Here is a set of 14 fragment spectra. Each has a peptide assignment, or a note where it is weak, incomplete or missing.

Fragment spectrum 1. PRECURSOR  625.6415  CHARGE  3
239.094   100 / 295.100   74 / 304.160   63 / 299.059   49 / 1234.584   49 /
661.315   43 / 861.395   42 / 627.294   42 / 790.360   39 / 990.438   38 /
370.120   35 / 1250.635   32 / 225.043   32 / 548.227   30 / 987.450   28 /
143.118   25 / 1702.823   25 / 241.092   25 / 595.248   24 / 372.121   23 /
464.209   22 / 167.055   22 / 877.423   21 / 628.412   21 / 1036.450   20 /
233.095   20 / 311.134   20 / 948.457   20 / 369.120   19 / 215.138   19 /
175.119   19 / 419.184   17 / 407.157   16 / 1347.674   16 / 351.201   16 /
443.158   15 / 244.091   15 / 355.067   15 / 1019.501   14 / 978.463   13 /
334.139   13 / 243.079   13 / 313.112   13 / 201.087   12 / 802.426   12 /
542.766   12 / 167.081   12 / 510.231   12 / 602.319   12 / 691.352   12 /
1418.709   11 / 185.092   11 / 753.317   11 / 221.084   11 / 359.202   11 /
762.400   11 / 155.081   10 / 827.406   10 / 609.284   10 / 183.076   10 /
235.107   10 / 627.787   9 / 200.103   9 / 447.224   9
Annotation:
691.352 → y6
762.400 → y7 +A
877.423 → y8 +D
948.457 → y9 +A
1019.501 → y10 +A
1234.584 → y13 +GSA
1347.674 → y14 +L
1418.709 → y15 +A
201.087 → b2 +EA
609.284 → y13-17(2+)
183.076 → b2-18
311.134 → b3-18
510.231 → b5-18
Proposed peptides:
#1 EAQQALGSAAADATEAKN[Deamidated]K | strong, 90%
Explained intensity: 15%; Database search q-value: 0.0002; Source protein: Laminin subunit gamma-1 (LAMC1, P11047)

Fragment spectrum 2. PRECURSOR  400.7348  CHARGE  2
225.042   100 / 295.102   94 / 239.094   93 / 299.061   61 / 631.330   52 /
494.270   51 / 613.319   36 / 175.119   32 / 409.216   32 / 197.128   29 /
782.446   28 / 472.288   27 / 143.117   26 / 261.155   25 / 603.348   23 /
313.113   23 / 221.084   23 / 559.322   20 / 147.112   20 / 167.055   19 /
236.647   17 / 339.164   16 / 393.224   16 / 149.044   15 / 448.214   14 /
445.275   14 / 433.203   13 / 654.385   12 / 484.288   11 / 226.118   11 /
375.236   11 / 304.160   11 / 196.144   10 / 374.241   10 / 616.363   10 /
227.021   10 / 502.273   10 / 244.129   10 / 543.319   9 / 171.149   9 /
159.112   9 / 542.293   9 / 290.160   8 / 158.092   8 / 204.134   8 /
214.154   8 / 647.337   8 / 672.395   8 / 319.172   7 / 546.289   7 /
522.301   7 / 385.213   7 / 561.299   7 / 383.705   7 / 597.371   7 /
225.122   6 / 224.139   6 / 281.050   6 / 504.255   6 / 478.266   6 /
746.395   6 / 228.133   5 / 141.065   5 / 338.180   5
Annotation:
147.112 → y1 +K
261.155 → y2 +N
374.241 → y3 +L
445.275 → y4 +A
559.322 → y5 +N
672.395 → y6 +L
244.129 → y2-17
542.293 → y5-17
224.139 → b2-18
225.122 → b2-17
338.180 → b3-18
339.164 → b3-17
409.216 → b4-18
522.301 → b5-18
214.154 → a2
Proposed peptides:
#1 QLNALNK | strong, 90%
Explained intensity: 16%

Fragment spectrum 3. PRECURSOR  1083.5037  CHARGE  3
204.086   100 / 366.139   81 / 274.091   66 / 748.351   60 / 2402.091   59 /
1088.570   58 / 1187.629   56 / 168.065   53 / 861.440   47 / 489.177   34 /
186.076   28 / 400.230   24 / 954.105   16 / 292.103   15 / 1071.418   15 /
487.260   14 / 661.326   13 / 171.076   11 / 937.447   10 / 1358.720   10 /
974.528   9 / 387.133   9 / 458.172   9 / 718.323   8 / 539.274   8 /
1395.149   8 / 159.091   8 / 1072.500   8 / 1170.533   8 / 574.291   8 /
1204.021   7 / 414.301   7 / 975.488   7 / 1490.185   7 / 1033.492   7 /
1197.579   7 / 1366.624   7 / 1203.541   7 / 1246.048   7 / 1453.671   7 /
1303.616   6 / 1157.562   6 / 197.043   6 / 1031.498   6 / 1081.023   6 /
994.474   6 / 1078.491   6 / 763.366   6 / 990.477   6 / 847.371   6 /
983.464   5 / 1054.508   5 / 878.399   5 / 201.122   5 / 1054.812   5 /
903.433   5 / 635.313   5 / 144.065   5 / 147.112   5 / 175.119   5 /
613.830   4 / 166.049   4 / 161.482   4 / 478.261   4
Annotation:
175.119 → y1 +R
400.230 → y3 +PQ
487.260 → y4 +S
574.291 → y5 +S
661.326 → y6 +S
748.351 → y7 +S
861.440 → y8 +L
974.528 → y9 +I
1088.570 → y10 +N
1187.629 → y11 +V
1071.418 → b10
Proposed peptides:
#1 SAYSSC[Carbamidomethyl]GMQVSASMISNEAVVNILSSSSPQR as its M+1 isotope | moderate, 65%
#2 SAYSSC[Carbamidomethyl]GMQVSASMISN[Deamidated]EAVVNILSSSSPQR | very weak, 20%
Either deamidation, or the instrument picked a heavier isotope.
Source protein: Endoglin (ENG, P17813)

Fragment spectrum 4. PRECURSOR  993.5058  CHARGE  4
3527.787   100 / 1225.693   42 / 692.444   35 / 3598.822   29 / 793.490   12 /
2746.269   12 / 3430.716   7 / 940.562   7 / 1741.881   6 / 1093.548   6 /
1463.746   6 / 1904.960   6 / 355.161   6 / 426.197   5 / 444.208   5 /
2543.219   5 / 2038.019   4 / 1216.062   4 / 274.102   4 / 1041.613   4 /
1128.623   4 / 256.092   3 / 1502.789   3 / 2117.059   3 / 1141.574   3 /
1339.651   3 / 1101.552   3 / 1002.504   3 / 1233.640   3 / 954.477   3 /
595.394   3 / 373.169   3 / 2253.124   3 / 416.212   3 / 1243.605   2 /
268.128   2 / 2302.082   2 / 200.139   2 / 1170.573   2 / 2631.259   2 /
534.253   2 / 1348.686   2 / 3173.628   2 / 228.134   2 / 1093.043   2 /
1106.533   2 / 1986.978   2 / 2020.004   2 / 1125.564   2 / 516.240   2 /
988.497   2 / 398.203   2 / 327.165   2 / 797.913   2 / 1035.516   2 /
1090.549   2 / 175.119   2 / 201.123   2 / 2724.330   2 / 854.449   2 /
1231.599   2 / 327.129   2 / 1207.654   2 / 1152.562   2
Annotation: none
Proposed peptides: not identified

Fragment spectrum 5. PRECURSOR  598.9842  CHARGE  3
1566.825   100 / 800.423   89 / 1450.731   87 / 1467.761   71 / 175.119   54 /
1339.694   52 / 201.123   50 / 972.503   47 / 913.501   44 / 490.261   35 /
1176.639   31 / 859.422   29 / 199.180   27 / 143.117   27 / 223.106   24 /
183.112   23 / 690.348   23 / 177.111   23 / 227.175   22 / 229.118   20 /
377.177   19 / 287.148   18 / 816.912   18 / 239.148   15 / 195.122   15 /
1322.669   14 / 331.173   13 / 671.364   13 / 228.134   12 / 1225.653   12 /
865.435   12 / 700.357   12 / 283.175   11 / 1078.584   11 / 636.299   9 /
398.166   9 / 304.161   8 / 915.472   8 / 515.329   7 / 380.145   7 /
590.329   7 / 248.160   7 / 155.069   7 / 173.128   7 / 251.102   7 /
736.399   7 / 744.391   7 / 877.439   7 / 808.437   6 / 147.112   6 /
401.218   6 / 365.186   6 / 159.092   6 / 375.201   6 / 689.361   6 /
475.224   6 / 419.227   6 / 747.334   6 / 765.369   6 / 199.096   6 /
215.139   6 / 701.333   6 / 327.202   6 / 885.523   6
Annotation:
175.119 → y1 +R
377.177 → y3 +SD
490.261 → y4 +I
736.399 → y6 +FV
865.435 → y7 +E
1078.584 → y9 +AK[Methyl]
1225.653 → y10 +F
1339.694 → y11 +N
1467.761 → y12 +Q
1566.825 → y13 +V
229.118 → b2 +EV
1322.669 → y11-17
1450.731 → y12-17
744.391 → b13-18(2+)
201.123 → a2
228.134 → internal-VQ
327.202 → internal-VVQ
401.218 → internal-K[Methyl]EF-18
419.227 → internal-K[Methyl]EF
Proposed peptides:
#1 EVVQNFAK[Methyl]EFVISDR | strong, 85%
#2 another sequence or form | very weak, 15%
Explained intensity: 46%; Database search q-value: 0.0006; Source protein: Coactosin-like protein (COTL1, Q14019)

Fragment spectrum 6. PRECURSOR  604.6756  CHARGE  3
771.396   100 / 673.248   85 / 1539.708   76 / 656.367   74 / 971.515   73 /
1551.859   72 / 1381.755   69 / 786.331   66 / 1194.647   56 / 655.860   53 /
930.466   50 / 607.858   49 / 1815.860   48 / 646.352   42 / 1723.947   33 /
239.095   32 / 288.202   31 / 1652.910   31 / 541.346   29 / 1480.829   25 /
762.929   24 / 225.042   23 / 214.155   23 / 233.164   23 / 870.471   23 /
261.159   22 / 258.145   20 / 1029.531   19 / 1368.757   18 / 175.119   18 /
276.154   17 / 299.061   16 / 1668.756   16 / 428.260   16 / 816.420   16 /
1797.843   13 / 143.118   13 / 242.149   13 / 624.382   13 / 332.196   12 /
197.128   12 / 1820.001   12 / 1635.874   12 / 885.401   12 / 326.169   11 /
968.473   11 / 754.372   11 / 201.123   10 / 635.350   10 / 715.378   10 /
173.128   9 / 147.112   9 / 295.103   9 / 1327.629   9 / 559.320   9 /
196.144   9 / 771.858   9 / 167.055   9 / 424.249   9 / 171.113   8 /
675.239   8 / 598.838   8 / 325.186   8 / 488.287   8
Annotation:
175.119 → y1 +R
288.202 → y2 +L
655.860 → y11(2+)
1381.755 → y12 +A
1480.829 → y13 +V
1551.859 → y14 +A
261.159 → b2 +LF
332.196 → b3 +A
233.164 → a2
656.367 → y11(2+)+i
Proposed peptides:
#1 LFAVAPNQNLK[Methyl]EQGLR | very weak, 30%
#2 LFAVAPNQNLKE[Methyl]QGLR | very weak, 10%
#3 another sequence or form | weak, 60%
Positional isomers that this scan does not fully resolve.

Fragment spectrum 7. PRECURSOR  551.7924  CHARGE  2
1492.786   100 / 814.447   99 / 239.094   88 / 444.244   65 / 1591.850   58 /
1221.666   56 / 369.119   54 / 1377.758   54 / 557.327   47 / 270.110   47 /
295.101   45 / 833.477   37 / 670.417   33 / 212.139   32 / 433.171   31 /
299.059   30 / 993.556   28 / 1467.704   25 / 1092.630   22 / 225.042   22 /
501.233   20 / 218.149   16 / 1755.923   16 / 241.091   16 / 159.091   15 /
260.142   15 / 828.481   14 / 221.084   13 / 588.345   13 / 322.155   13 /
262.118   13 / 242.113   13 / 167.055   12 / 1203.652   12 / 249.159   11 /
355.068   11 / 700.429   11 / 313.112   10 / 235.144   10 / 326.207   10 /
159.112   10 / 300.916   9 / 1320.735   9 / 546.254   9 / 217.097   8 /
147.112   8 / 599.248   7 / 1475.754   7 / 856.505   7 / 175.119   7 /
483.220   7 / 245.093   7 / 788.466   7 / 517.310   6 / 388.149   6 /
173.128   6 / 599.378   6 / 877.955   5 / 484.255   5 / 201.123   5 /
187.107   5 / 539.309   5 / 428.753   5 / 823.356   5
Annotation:
147.112 → y1 +K
218.149 → y2 +A
444.244 → y4 +PE
557.327 → y5 +L
670.417 → y6 +L
833.477 → y7 +Y
270.110 → b2 +[Delta:H(2)C(2)]-EN
433.171 → b3 +Y
546.254 → b4 +L
201.123 → y2-17
242.113 → a2
Proposed peptides:
#1 [Delta:H(2)C(2)]-ENYLLPEAK | strong, 90%
Explained intensity: 22%; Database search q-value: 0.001; Source protein: Complement factor H-related protein 5 (CFHR5, Q9BXR6)

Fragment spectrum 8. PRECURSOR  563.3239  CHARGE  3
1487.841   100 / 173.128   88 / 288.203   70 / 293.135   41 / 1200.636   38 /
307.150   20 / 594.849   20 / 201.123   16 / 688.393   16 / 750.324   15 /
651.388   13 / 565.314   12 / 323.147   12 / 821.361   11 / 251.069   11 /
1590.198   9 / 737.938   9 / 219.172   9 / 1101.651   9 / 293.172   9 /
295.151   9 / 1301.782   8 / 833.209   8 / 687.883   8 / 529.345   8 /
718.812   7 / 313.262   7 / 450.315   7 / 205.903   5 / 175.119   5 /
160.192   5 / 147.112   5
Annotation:
175.119 → y1 +R
288.203 → y2 +L
1101.651 → y10
594.849 → y11(2+) +S
1301.782 → y12 +I
651.388 → y12(2+)
1487.841 → y14 +GE
201.123 → b2 +SL
173.128 → a2
Proposed peptides:
#1 SLGEISALTSK[Methyl]LADLR | very weak, 30%
#2 SLGEISALTSKLAD[Methyl]LR | very weak, 5%
#3 another sequence or form | moderate, 65%
Positional isomers that this scan does not fully resolve.

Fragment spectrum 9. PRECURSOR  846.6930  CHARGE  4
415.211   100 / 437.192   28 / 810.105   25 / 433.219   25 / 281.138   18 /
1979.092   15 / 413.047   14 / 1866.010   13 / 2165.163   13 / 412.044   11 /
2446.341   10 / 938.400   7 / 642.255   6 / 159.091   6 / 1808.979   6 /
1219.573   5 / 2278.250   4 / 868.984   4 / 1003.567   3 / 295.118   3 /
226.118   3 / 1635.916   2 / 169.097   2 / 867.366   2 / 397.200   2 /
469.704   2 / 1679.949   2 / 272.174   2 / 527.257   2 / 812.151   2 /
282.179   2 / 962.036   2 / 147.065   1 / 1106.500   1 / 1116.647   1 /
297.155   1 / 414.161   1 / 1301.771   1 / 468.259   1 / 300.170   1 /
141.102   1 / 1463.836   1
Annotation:
527.257 → y4
1003.567 → y8
1116.647 → y9 +L
1463.836 → y12 +YAL
1635.916 → y14 +TA
868.984 → y15(2+) +T
1866.010 → y16 +E
1979.092 → y17 +I
2165.163 → y18 +W
2278.250 → y19 +L
2446.341 → y21 +PA
414.161 → b4
642.255 → b6 +PM
867.366 → b8 +PQ
938.400 → b9 +A
1106.500 → b11 +PA
1219.573 → b12 +L
282.179 → internal-PAL
297.155 → internal-PQA
468.259 → internal-PALW
159.091 → imm(W)
Proposed peptides:
#1 NPSDPMPQAPALWIETTAYALLHLLLH[Carbamidomethyl]EGK | very weak, 35%
#2 another sequence or form | moderate, 65%

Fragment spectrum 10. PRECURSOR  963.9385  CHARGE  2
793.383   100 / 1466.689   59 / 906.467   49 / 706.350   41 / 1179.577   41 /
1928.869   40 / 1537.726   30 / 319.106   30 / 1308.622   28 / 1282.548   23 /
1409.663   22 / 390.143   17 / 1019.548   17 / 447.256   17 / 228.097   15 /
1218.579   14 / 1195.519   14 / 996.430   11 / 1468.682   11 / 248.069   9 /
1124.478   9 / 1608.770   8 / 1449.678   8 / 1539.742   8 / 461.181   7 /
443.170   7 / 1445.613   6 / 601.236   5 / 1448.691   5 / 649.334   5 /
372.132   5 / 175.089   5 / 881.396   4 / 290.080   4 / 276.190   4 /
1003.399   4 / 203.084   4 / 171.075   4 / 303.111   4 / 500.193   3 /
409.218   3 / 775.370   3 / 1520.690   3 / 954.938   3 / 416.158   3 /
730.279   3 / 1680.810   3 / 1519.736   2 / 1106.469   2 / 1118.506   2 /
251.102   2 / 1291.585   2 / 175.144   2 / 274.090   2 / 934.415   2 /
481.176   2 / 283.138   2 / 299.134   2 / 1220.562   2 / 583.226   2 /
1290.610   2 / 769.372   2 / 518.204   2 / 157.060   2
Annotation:
1409.663 → y11
1537.726 → y12 +Q
769.372 → y12(2+)
1608.770 → y13 +A
319.106 → b3 +M[Oxidation]GN
390.143 → b4 +A
518.204 → b5 +Q
1445.613 → b13
793.383 → y6-18
1519.736 → y12-18
1520.690 → y12-17
372.132 → b4-18
500.193 → b5-18
954.938 → precursor-18(2+)
Proposed peptides:
#1 M[Oxidation]GNAQERPSETIDRER + a sodium ion in place of a proton (+21.982 Da) (site open) | weak, 40%
#2 another sequence or form | weak, 60%

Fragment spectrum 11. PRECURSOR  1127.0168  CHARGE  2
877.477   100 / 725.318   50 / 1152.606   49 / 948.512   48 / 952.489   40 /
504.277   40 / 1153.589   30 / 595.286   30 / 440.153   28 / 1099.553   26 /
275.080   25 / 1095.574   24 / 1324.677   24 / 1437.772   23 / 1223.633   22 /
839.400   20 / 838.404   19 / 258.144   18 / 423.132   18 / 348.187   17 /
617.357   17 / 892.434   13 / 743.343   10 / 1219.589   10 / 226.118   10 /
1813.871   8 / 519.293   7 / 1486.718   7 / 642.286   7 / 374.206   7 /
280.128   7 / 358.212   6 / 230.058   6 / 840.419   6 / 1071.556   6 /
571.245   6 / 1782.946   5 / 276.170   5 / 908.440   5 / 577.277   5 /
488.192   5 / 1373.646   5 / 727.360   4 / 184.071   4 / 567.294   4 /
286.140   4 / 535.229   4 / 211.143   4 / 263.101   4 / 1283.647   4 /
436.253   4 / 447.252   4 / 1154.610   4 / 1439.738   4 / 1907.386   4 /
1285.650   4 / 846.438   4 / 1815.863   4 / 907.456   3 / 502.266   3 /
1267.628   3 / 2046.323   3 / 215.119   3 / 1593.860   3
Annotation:
280.128 → y2 +NF
440.153 → y3 +C[Carbamidomethyl]
276.170 → b2 +KF
595.286 → b5 +STM
839.400 → b7 +PF
952.489 → b8 +L
1099.553 → b9 +F
1373.646 → b11 +C[Carbamidomethyl]N
1486.718 → b12 +I
1813.871 → b15 +NNV
907.456 → b15(2+)
263.101 → y2-17
423.132 → y3-17
577.277 → b5-18
567.294 → a5
358.212 → internal-PFL
488.192 → internal-NNVC[Carbamidomethyl]
535.229 → internal-LFC[Carbamidomethyl]N
Proposed peptides:
#1 KFSTMPFLFC[Carbamidomethyl]NINNVC[Carbamidomethyl]NF | very strong, 99%
Explained intensity: 25%; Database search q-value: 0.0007; Source protein: Collagen alpha-1(IV) chain (COL4A1, P02462)

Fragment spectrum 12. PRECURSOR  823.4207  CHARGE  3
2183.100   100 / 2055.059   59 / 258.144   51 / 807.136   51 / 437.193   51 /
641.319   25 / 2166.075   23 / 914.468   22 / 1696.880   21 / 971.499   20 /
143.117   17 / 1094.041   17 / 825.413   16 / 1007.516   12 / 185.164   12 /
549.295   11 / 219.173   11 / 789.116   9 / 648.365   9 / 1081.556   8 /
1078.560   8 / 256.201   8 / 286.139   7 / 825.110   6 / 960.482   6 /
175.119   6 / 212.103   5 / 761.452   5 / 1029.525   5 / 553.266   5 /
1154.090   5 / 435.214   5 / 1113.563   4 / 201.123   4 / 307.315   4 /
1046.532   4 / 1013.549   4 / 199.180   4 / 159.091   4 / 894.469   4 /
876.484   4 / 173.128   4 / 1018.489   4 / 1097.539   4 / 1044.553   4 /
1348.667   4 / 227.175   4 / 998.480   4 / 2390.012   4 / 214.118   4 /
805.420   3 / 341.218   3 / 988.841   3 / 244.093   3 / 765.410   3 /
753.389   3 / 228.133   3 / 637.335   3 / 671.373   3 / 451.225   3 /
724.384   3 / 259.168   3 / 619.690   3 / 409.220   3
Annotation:
175.119 → y1 +R
549.295 → y5
648.365 → y6 +V
761.452 → y7 +L
876.484 → y8 +D
1007.516 → y9 +M
805.420 → y13(2+)
1696.880 → y14 +S
914.468 → y15(2+) +M
2055.059 → y17 +NL
2183.100 → y18 +Q
286.139 → b2 +[Carbamidomethyl]-DL
641.319 → b5 +QNL
1348.667 → b10
960.482 → b15(2+)
2166.075 → y18-17
258.144 → a2
173.128 → internal-SL-28
201.123 → internal-SL
228.133 → internal-NL
159.091 → imm(W)
Proposed peptides:
#1 [Carbamidomethyl]-DLQNLMSWRFIMDLVSSLSR | moderate, 70%
#2 another sequence or form | very weak, 30%

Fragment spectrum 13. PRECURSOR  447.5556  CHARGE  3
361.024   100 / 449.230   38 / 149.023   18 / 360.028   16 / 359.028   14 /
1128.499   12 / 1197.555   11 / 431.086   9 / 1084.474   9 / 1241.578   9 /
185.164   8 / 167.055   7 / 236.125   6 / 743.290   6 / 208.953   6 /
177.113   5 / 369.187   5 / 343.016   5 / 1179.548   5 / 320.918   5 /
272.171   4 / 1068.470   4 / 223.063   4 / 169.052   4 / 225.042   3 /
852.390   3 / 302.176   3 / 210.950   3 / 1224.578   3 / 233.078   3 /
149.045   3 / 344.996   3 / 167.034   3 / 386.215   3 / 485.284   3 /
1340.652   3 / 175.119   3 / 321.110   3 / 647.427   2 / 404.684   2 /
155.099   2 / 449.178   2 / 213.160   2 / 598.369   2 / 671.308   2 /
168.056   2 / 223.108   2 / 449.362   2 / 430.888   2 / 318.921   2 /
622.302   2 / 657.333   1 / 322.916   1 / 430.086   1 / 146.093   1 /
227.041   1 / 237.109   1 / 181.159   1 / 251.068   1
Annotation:
175.119 → y1 +R
272.171 → y2 +P
386.215 → y3 +N
485.284 → y4 +V
598.369 → y5 +L
852.390 → y7 +TD[Cation:Ca]
1128.499 → y9 +FE
1241.578 → y10 +L
213.160 → b2 +VL
743.290 → b6
369.187 → y3-17
185.164 → a2
1340.652 → precursor
Proposed peptides:
#1 VLFETDLVNPR plus a calcium ion in place of two protons (+37.947 Da), site not determined | strong, 90%
Source protein: Nidogen-1 (NID1, P14543)

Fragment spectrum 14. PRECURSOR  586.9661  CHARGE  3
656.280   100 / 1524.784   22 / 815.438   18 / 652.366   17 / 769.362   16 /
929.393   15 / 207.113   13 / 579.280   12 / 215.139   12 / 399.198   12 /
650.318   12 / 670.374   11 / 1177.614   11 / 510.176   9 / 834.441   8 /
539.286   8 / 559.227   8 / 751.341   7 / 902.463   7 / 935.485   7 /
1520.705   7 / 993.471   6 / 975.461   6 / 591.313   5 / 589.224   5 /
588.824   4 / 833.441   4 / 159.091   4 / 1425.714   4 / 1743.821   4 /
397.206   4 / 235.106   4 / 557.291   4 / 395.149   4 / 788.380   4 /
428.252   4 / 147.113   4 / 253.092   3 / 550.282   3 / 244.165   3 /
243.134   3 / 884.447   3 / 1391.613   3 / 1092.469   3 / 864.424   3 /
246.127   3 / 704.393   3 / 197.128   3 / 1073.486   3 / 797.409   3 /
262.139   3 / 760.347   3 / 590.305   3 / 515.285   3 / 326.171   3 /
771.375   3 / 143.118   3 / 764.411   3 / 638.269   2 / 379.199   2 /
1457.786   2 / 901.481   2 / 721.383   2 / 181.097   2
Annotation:
147.113 → y1 +K
244.165 → y2 +P
539.286 → y5 +GTH
1425.714 → y12
1524.784 → y13 +V
235.106 → b2 +SF
704.393 → b6
650.318 → y6-17
207.113 → a2
Proposed peptides:
#1 SFVEK[Methyl]VMQEQGTHPK | very weak, 20%
#2 SFVEKVMQE[Methyl]QGTHPK | very weak, 5%
#3 SFVE[Methyl]KVMQEQGTHPK | very weak, 5%
#4 another sequence or form | moderate, 70%
Positional isomers that this scan does not fully resolve.

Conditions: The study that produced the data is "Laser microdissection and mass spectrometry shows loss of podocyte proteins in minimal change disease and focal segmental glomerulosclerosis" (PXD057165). The sample under study is from Homo sapiens. Digestion of the proteins employed trypsin. Instrument used: Q Exactive.